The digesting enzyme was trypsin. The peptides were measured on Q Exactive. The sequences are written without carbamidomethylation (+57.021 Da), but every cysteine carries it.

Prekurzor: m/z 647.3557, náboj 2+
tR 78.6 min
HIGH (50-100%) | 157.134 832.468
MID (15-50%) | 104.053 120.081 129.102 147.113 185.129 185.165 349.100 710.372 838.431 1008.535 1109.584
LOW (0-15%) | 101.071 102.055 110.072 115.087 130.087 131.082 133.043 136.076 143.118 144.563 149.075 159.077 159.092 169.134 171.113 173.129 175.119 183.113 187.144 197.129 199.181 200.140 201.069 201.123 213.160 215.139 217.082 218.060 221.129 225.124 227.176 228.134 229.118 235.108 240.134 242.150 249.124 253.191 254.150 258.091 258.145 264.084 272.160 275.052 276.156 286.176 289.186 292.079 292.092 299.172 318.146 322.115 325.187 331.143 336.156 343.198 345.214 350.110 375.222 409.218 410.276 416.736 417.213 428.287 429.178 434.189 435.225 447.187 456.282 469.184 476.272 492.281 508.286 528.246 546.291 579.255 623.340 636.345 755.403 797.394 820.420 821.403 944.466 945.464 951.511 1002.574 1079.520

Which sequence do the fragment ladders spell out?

The neutral mass is 1292.697 Da for the 2+ precursor at m/z 647.3557.

y-ion series, C-terminus onward, starting at 19.018 (water plus a proton):
y1 147.113: +128.095 = K
y2 276.156: +129.043 = E
y3 375.222: +99.066 = V
y4 476.272: +101.050 = T
y5 623.340: +147.068 = F
y6 710.372: +87.032 = S
y7 838.431: +128.059 = Q
y8 951.511: +113.080 = L/I
y9 1008.535: +57.024 = G
y10 1109.584: +101.049 = T
From the last y ion to the intact peptide (MH+): 184.12 = perhaps A + L/I (order unknown)

b ions, from the N-terminus, starting at a proton (1.007):
b2 185.129: +184.122 = perhaps A + L/I (order unknown)
b3 286.176: +101.047 = T
b4 343.198: +57.022 = G
b5 456.282: +113.084 = L/I

That gives [184.122 Da]TGLQSFTVEK; these steps do not settle the rest. L is written for L/I.

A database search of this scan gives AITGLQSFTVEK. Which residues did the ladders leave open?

184.122 = AI (calculated 184.121)
Calculated mass 1292.698 Da; observed 1292.697 Da.

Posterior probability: 0.99
Peak annotations:
a2	157.134
b2	185.129
y6	710.372
y7	838.431
y10	1109.584
immonium F	120.081
y1	147.113
y1-H2O	129.102
y9	1008.535
y7-NH3	821.403
y4	476.272
b4-H2O	325.187
y5	623.340
int. TG	159.077
y2-H2O	258.145
y2	276.156
int. ITG	272.160
b4	343.198
immonium Q	101.071
int. LQ	242.150
y1-NH3	130.087
y3	375.222
int. IT-CO	187.144
y8	951.511
int. TV	201.123
int. GL-CO	143.118
int. IT-H2O	197.129
int. IT	215.139
int. GL	171.113
b3	286.176
int. GLQ	299.172
int. SFT-H2O	318.146
int. ITG-H2O	254.150
y7-H2O	820.420
int. SF	235.108
immonium E	102.055
b5	456.282
int. TV-CO	173.129
a5	428.287
y10-H2O²⁺	546.291
int. FT	249.124
int. TG-CO	131.082
int. SFTV	435.225
int. VE	229.118
int. FT-CO	221.129
int. TV-H2O	183.113
int. SFT	336.156